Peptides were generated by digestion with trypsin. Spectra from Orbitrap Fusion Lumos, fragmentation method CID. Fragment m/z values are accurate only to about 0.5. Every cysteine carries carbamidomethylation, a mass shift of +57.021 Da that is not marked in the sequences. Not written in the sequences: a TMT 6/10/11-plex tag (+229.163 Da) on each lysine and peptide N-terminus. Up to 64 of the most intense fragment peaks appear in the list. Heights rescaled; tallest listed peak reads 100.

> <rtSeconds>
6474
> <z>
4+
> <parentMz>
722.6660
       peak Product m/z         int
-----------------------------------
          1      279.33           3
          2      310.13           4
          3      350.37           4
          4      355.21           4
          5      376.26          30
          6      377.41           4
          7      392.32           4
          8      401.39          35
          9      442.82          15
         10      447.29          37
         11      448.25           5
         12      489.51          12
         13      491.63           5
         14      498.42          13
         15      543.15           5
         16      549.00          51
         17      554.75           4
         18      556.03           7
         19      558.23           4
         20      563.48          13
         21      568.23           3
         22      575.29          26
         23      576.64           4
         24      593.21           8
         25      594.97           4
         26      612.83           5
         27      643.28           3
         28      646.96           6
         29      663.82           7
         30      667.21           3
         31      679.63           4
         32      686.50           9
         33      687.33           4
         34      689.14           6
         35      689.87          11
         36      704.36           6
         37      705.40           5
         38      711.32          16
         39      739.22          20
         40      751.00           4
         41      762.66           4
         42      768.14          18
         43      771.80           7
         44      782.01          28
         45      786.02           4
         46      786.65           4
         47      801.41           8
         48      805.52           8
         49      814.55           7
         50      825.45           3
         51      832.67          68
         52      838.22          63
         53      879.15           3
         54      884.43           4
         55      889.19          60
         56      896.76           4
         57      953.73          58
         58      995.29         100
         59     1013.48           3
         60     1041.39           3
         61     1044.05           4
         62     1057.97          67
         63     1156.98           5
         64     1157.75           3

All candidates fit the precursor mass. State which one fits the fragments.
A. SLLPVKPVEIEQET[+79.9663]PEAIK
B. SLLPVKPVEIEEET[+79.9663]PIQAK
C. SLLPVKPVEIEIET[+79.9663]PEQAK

C, that is, SLLPVKPVEIEIET[+79.9663]PEQAK.

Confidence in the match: very high, 99%
Fragment assignments: [(376.26, "y1"), (377.41, "y1 13C"), (401.39, "y5 2+"), (442.82, "y6-H3PO4 2+"), (447.29, "y2"), (448.25, "y2 13C"), (549.00, "b6 2+"), (575.29, "y3"), (612.83, "y8 2+"), (646.96, "b8 2+"), (704.36, "y4"), (711.32, "b9 2+ or y14-H2O 3+"), (768.14, "b10 2+"), (801.41, "y5"), (832.67, "b11 2+"), (884.43, "y6-H3PO4"), (889.19, "b12 2+"), (953.73, "b13 2+"), (995.29, "b14-H3PO4 2+"), (1013.48, "y7-H3PO4")]